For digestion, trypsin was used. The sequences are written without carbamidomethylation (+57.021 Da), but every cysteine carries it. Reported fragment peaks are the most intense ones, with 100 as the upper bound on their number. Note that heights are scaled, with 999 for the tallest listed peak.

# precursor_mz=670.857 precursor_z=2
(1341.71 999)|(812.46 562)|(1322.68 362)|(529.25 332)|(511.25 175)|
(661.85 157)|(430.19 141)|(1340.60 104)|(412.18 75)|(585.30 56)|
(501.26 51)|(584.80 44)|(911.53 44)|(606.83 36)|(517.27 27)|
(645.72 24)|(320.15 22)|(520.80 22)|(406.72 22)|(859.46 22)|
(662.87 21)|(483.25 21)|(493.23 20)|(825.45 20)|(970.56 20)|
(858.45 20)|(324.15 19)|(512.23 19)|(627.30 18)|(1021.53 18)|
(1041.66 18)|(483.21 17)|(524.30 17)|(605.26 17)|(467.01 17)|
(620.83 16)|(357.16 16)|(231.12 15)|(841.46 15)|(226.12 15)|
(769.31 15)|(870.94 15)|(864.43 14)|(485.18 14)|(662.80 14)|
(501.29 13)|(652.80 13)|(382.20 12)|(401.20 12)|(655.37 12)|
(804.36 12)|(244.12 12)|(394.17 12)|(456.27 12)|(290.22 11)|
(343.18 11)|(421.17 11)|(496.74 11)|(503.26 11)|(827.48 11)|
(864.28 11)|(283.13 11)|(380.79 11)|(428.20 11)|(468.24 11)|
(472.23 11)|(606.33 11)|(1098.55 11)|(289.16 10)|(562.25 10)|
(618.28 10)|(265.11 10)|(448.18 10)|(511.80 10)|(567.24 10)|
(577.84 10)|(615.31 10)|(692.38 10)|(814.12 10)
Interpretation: EGDKVPVVLDGGR (prob. 0.90)
Bonds covered: 5 of 12; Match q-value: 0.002; Observed mass: 1339.699 Da
Marked peaks: y3 at 289.16, y5 at 517.27, y8 at 812.46, y8++ at 406.72, y9 at 911.53, y9++ at 456.27, y12++ at 606.33, b4 at 430.19, b5 at 529.25, y10-NH3++ at 511.80, b4-H2O at 412.18, b5-H2O at 511.25, b5-NH3 at 512.23, parent-H2O++ at 661.85